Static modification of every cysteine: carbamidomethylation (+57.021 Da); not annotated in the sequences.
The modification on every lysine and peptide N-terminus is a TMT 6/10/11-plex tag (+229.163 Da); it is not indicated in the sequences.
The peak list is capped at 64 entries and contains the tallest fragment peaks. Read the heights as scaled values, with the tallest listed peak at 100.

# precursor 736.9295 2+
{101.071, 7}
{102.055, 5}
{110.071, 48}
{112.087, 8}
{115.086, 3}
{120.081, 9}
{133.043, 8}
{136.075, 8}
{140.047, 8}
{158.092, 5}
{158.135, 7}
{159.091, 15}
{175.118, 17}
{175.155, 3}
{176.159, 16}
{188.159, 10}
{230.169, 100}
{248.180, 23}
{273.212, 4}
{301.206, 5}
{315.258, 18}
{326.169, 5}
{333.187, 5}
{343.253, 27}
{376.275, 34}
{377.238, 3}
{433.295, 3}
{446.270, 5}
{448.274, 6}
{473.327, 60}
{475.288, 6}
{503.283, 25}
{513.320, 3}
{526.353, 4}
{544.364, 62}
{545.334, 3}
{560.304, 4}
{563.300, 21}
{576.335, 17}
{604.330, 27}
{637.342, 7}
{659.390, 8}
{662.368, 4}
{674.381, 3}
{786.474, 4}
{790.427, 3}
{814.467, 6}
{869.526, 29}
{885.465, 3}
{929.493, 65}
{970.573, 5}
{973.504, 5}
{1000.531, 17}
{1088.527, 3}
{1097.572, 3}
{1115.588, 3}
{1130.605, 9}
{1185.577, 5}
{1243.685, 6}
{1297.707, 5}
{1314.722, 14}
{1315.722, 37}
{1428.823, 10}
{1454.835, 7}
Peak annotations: 376.275 y1; 473.327 y2; 544.364 y3; 659.390 y4; 869.526 y6; 970.573 y7; 1130.605 y8; 343.253 b1; 503.283 b2; 604.330 b3; 814.467 b5; 929.493 b6; 1000.531 b7; 526.353 y3-H2O; 315.258 a1; 475.288 a2; 576.335 a3; 786.474 a5; 326.169 internal PLD; 133.043 imm(C(cam)); 230.169 intact tag
Plausible peptides:
* LCTPLDAPK, 99%
Modifications: only the fixed ones
Formula: C60[13C]8H115N13[15N]2O18S
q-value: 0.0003
Source protein: Mannosyl-oligosaccharide glucosidase (NEMVEDRAFT_v1g109235, A7S8Y7)
Precursor neutral mass: 1471.844 Da
Residues whose order the peaks leave open: P4-L5

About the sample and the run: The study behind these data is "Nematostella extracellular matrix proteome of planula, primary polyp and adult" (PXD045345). The sample derives from Nematostella vectensis. Conditions of this sample: material: decellularized mesoglea (extracellular matrix). Digested with trypsin. Run on Q Exactive.